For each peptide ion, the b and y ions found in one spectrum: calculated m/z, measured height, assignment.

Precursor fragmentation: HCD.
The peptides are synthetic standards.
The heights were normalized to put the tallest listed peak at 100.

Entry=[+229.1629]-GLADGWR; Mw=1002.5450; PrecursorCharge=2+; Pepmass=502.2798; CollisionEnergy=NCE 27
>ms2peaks
175.12 | 20% y1
287.19 | 3% b1
400.28 | 4% b2
418.22 | 100% y3
471.31 | 5% b3
533.25 | 1% y4
586.34 | 83% b4
604.28 | 2% y5
643.36 | 14% b5
717.37 | 1% y6
829.44 | 8% b6

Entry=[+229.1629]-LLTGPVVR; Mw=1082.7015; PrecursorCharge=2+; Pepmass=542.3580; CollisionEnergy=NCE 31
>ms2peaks
175.12 | 100% y1
274.19 | 2% y2
343.25 | 59% b1
456.34 | 38% b2
470.31 | 8% y4
527.33 | 21% y5
557.39 | 21% b3
614.41 | 62% b4
628.38 | 40% y6
741.46 | 74% y7
810.53 | 83% b6
909.60 | 55% b7

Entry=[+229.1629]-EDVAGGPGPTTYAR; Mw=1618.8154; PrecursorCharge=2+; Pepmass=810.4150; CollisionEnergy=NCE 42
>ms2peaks
175.12 | 33% y1
246.16 | 6% y2
359.21 | 21% b1
409.22 | 7% y3
474.24 | 100% b2
510.27 | 5% y4
573.31 | 22% b3
611.31 | 2% y5
644.35 | 18% b4
701.37 | 15% b5
708.37 | 5% y6
758.39 | 38% b6
765.39 | 3% y7
855.44 | 2% b7
862.44 | 6% y8
912.46 | 18% b8
919.46 | 5% y9
976.48 | 8% y10
1047.52 | 10% y11
1146.59 | 15% y12
1261.62 | 4% y13

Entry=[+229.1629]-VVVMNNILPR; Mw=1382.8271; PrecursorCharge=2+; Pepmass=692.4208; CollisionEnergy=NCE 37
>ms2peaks
175.12 | 23% y1
272.17 | 47% y2
329.24 | 81% b1
385.26 | 12% y3
428.31 | 59% b2
498.34 | 8% y4
527.38 | 58% b3
612.38 | 9% y5
658.42 | 34% b4
726.43 | 13% y6
772.46 | 45% b5
857.47 | 35% y7
886.50 | 100% b6
956.53 | 53% y8
999.59 | 36% b7
1055.60 | 93% y9
1112.67 | 19% b8

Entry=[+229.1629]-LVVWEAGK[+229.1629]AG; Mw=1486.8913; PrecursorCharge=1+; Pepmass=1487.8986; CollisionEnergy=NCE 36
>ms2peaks
343.25 | 59% b1
442.32 | 100% b2
504.33 | 15% y3
541.39 | 91% b3
561.36 | 33% y4
632.39 | 35% y5
727.47 | 29% b4
761.44 | 16% y6
856.51 | 55% b5
927.55 | 18% b6
947.51 | 27% y7
984.57 | 15% b7
1046.58 | 18% y8
1145.65 | 10% y9
1341.83 | 34% b8
1412.87 | 9% b9

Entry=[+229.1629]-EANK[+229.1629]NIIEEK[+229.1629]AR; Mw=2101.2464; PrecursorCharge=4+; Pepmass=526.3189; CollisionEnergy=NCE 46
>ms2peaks
175.12 | 100% y1
246.16 | 9% y2
302.21 | 7% y3++
359.21 | 27% b1
366.73 | 9% y4++
430.25 | 18% b2
431.25 | 4% y5++
451.28 | 30% b4++
487.80 | 8% y6++
508.30 | 63% b5++
544.29 | 16% b3
558.34 | 3% y10+++
564.84 | 16% b6++
582.02 | 3% y11+++
603.41 | 4% y3
619.71 | 4% b10+++
621.38 | 6% b7++
643.39 | 4% b11+++
732.46 | 6% y4
750.43 | 4% b9++
861.50 | 18% y5
974.58 | 17% y6
1201.71 | 6% y8